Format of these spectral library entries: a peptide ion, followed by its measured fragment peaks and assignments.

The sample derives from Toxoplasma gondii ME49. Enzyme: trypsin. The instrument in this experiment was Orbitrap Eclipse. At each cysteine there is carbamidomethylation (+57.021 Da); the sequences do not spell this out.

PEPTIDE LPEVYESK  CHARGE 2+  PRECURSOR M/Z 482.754
86.096=999 immonium L/I|426.212=752 y7^2|754.361=534 y6|625.319=374 y5|
223.108=372|714.372=348|851.413=334 y7|234.145=295 y2|
227.103=261 int. PE|129.102=261 y1-H2O|517.275=238|199.108=218 int. PE-CO|
84.080=199 immonium K-NH3|539.331=192|110.071=186|175.119=182|
136.075=174 immonium Y|147.113=171 y1|526.249=167 y4|326.172=154 int. PEV|
120.081=147|102.055=125 immonium E|185.165=120|183.149=118 a2|
130.086=117 y1-NH3|143.118=103|159.113=103|363.189=102 y3|
357.691=100|576.281=100|617.321=99|308.124=97|
489.231=97 int. PEVY|618.277=93 int. PEVYE|187.144=93|794.374=87|
183.113=78|669.289=78|470.311=76|216.135=76 y2-H2O|
439.230=74|657.349=69|736.350=69 y6-H2O|201.123=68|
84.044=67 immonium E-H2O|417.205=61 y7-H2O^2|173.092=60|688.357=60|
293.113=59 int. YE|526.323=57|345.176=57 y3-H2O|263.659=54|
471.746=53|461.239=52|583.390=51|251.102=49|
817.422=49|389.250=48|87.055=47|705.306=46 int. PEVYES|
249.122=45|173.129=44|283.656=44|263.138=44 int. VY
P(correct): 0.99

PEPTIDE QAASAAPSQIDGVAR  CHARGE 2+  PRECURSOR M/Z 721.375
943.504=999|942.501=485 y9|1014.541=320|712.869=305 p-NH3^2|
1172.610=274|1243.647=270|402.246=266 y4|1085.576=200|
394.173=139|323.135=134|271.140=132 b3|1013.538=132 y10|
200.102=127 b2|172.107=88 a2|411.198=77 b5-H2O|472.255=67|
1084.577=66 y11|155.081=65|846.451=65|182.092=64 b2-H2O|
412.187=64 b5-NH3|254.113=63 b3-NH3|1171.611=62 y12|340.161=54 b4-H2O|
482.236=53 b6-H2O|341.146=49 b4-NH3|1242.650=47 y13|703.860=45|
253.129=42 b3-H2O|358.171=41 b4|313.150=41 int. PSQ|183.076=40 b2-NH3|
175.118=40 y1|1314.684=39|154.097=39|230.113=37 int. AAS|
925.490=37 b10|926.475=36|366.177=36|429.210=34 b5|
212.102=34 int. AAS-H2O|630.357=34 y6|517.275=33 y5|226.118=33|
483.233=32|845.444=32 y8|834.446=29|500.246=28 b6|
719.321=28|283.139=28|471.752=28 y9^2|322.152=24|
393.188=23|246.155=22 y2|141.066=22 int. AS-H2O|301.149=22 int. AASA|
887.414=20|297.156=20|101.071=19 a1|384.188=19 int. APSQ|
758.418=18 y7|159.076=18 int. AS|924.487=17 y9-H2O|833.443=17
P(correct): 0.99

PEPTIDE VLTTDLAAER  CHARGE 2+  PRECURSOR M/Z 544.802
876.442=999 y8|185.165=480 a2|775.394=294 y7|86.096=266 immonium L/I|
674.348=249 y6|213.159=211 b2|559.320=199 y5|446.236=133 y4|
989.526=112 y9|886.428=83|304.162=76 y2|535.794=68 p-H2O^2|
175.119=64 y1|486.262=62 y9-H2O^2|181.499=61|375.199=60 y3|
420.716=59|840.418=54|493.253=42|565.253=42|
862.385=41|564.249=40|129.102=36|314.207=35 b3|
199.180=35|203.102=34 int. TT|407.709=33|228.133=33|
84.044=32 immonium E-H2O|858.434=32 y8-H2O|832.412=29|429.717=29 y8-H2O^2|
318.130=28 int. TTD|185.147=28|526.787=22|211.109=22|
185.092=21 int. TT-H2O|505.225=21|975.466=20|512.274=20 b5-H2O|
300.120=20 int. TTD-H2O|502.245=20|477.252=19|117.102=19|
136.076=19|355.761=18|132.936=17|137.537=16
P(correct): 0.99

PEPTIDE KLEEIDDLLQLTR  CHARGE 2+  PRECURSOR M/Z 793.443
1345.701=999|1458.786=701|129.101=570|1216.661=482|
974.531=441|973.530=327 y8|1087.625=317|859.505=231|
744.480=210|743.478=209 y6|1086.614=182 y9|858.502=172 y7|
1215.658=169 y10|1344.697=159 y11|785.439=122|1327.695=119|
784.942=106|372.179=94 int. LEE|242.186=88 b2|372.229=84|
844.423=79|197.164=77|175.119=76 y1|630.385=74|
353.220=73 b3-H2O|148.916=72|517.308=71 y4|148.885=69|
371.229=69 b3|148.925=67|613.357=65 b5|1198.667=63|
244.092=63|728.377=62 b6|729.393=62 y12^2|482.256=59 b4-H2O|
389.251=59 y3|224.174=53 b2-H2O|120.081=49|179.060=42|
160.380=41|101.107=33 a1|109.170=30
P(correct): 0.99

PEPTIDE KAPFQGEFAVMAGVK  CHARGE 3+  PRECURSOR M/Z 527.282
120.081=999 immonium F|604.352=654 y6|505.282=639 y5|675.390=536 y7|
809.409=480|129.102=471 y1-H2O|956.472=467|758.383=437 b7|
822.458=430 y8|217.133=389 int. PF-CO|374.240=308 y4|147.112=295 y1|
260.197=271|905.455=238 b8|629.341=238 b6|1008.520=225 y10|
136.076=212|245.127=212 int. PF|175.120=209|976.492=208 b9|
373.189=192 int. PFQ|110.071=191|130.086=174 y1-NH3|492.723=165|
102.055=148 immonium E|303.203=127 y3|173.128=127|187.070=123 int. GE|
359.174=122 int. VMAG|159.092=122|741.368=121 b7-NH3|171.113=121 int. AV|
417.181=116|327.168=113|1075.570=107 b10|613.819=104|
405.176=101 int. GEFA|219.151=96|116.071=91|143.118=87 int. AV-CO|
159.077=82 int. GE-CO|101.071=69 immonium Q|120.073=66|104.828=62|
111.154=59
P(correct): 0.99

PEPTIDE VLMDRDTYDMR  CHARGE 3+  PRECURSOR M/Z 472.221
306.160=999 y2|601.752=622 y9^2|658.293=464 y10^2|129.102=453|
897.341=444|638.851=440|1010.426=286|185.165=285 a2|
120.080=261|136.075=197 immonium Y|130.086=189|147.113=184|
175.119=160 y1|855.418=158|423.195=114|218.150=113|
512.257=101|381.214=100|110.071=99|1002.492=98|
576.799=85|104.052=85 immonium M|729.375=84|289.132=82 y2-NH3|
1130.578=81|407.205=75 b7-H2O^2|186.124=75|258.091=74|
726.374=72|217.137=72|478.719=71 y7^2|766.312=71|
658.784=71|551.292=68|1054.437=68 y8-NH3|685.301=68 y5|
201.122=67|170.092=65|634.346=63|698.352=62|
258.143=62|536.230=60 y8^2|887.427=59|421.183=59 y3|
187.144=59|155.082=58|181.060=56|450.890=56|
112.086=55 immonium R-NH3|343.163=55|218.643=52|659.663=52|
253.164=52|115.085=52|102.054=50|200.102=47|
225.352=45|159.111=41|101.071=35|121.530=34|
126.726=33
P(correct): 0.99